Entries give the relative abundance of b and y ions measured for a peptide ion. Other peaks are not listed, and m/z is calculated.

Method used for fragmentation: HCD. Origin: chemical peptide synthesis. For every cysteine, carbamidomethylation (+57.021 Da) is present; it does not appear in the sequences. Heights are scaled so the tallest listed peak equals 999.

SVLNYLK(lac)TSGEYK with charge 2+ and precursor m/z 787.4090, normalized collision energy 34
peak 300.192 I=999 [b3]
peak 187.108 I=601 [b2]
peak 997.520 I=502 [y8]
peak 884.436 I=436 [y7]
peak 684.320 I=418 [y6]
peak 147.113 I=392 [y1]
peak 310.176 I=320 [y2]
peak 1274.626 I=237 [y10]
peak 1160.583 I=223 [y9]
peak 583.272 I=206 [y5]
peak 568.303 I=120 [b10++]
peak 496.240 I=87 [y4]

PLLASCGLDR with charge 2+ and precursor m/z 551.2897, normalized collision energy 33
peak 891.435 I=999 [y8]
peak 778.351 I=638 [y7]
peak 211.144 I=527 [b2]
peak 707.314 I=328 [y6]
peak 1004.519 I=287 [y9]
peak 175.119 I=189 [y1]
peak 324.228 I=136 [b3]
peak 620.282 I=79 [y5]
peak 460.251 I=56 [y4]
peak 395.265 I=38 [b4]
peak 290.146 I=20 [y2]

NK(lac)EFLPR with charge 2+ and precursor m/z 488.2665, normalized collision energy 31
peak 661.367 I=999 [y5]
peak 532.324 I=670 [y4]
peak 315.166 I=562 [b2]
peak 272.172 I=481 [y2]
peak 385.256 I=179 [y3]
peak 444.209 I=162 [b3]
peak 175.119 I=147 [y1]
peak 431.245 I=93 [y6++]
peak 861.483 I=90 [y6]
peak 591.277 I=35 [b4]
peak 704.361 I=12 [b5]

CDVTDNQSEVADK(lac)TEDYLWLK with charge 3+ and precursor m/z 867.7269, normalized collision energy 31
peak 147.113 I=999 [y1]
peak 260.197 I=750 [y2]
peak 446.276 I=713 [y3]
peak 1067.541 I=549 [y8]
peak 634.332 I=284 [y9++]
peak 1453.721 I=233 [y11]
peak 1382.684 I=175 [y10]
peak 966.493 I=168 [y7]
peak 722.424 I=147 [y5]
peak 818.344 I=108 [b14++]
peak 559.360 I=94 [y4]
peak 727.364 I=87 [y11++]
peak 837.451 I=61 [y6]
peak 1148.452 I=59 [b10]
peak 833.309 I=50 [b7]
peak 841.420 I=33 [y13++]
peak 419.229 I=18 [y6++]

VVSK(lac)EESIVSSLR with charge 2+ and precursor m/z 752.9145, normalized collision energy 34
peak 1019.537 I=999 [y9]
peak 1306.685 I=855 [y11]
peak 890.494 I=595 [y8]
peak 761.452 I=399 [y7]
peak 561.336 I=321 [y5]
peak 462.267 I=312 [y4]
peak 199.144 I=232 [b2]
peak 1219.653 I=200 [y10]
peak 674.420 I=160 [y6]
peak 175.119 I=152 [y1]
peak 375.235 I=63 [y3]
peak 286.176 I=35 [b3]
peak 288.203 I=33 [y2]
peak 610.330 I=25 [y10++]
peak 615.335 I=23 [b5]
peak 1405.753 I=22 [y12]
peak 486.292 I=21 [b4]
peak 653.846 I=20 [y11++]

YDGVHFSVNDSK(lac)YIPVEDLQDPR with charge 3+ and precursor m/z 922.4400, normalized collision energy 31
peak 272.172 I=999 [y2]
peak 1068.532 I=497 [y9]
peak 175.119 I=99 [y1]
peak 534.770 I=76 [y9++]
peak 1421.633 I=75 [b12]
peak 905.415 I=67 [b8]
peak 743.368 I=66 [y6]
peak 1221.517 I=65 [b11]
peak 1584.697 I=60 [b13]
peak 806.347 I=48 [b7]
peak 572.246 I=43 [b5]
peak 1134.485 I=31 [b10]
peak 719.315 I=30 [b6]
peak 1181.616 I=29 [y10]
peak 1344.679 I=27 [y11]
peak 515.257 I=27 [y4]
peak 672.843 I=22 [y11++]
peak 387.199 I=20 [y3]
peak 711.320 I=20 [b12++]
peak 628.341 I=19 [y5]
peak 1019.458 I=19 [b9]
peak 591.312 I=9 [y10++]
peak 873.931 I=9 [y14++]
peak 1301.625 I=7 [y22++]
peak 792.852 I=5 [b13++]
peak 336.119 I=2 [b3]
peak 1794.833 I=2 [b15]
peak 435.187 I=1 [b4]

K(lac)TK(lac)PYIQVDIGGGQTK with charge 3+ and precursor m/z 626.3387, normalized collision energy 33
peak 547.283 I=999 [y6]
peak 762.403 I=859 [b5]
peak 775.394 I=799 [y8]
peak 874.463 I=479 [y9]
peak 502.287 I=475 [b3]
peak 660.367 I=432 [y7]
peak 875.487 I=372 [b6]
peak 490.262 I=216 [y5]
peak 1003.546 I=170 [b7]
peak 147.113 I=147 [y1]
peak 433.241 I=124 [y4]
peak 1002.521 I=119 [y10]
peak 248.160 I=113 [y2]
peak 438.247 I=102 [b6++]
peak 599.340 I=97 [b4]
peak 381.705 I=80 [b5++]
peak 302.171 I=65 [b2]
peak 1217.641 I=60 [b9]
peak 300.174 I=53 [b4++]
peak 376.219 I=28 [y3]
peak 330.687 I=28 [y7++]
peak 551.811 I=27 [b8++]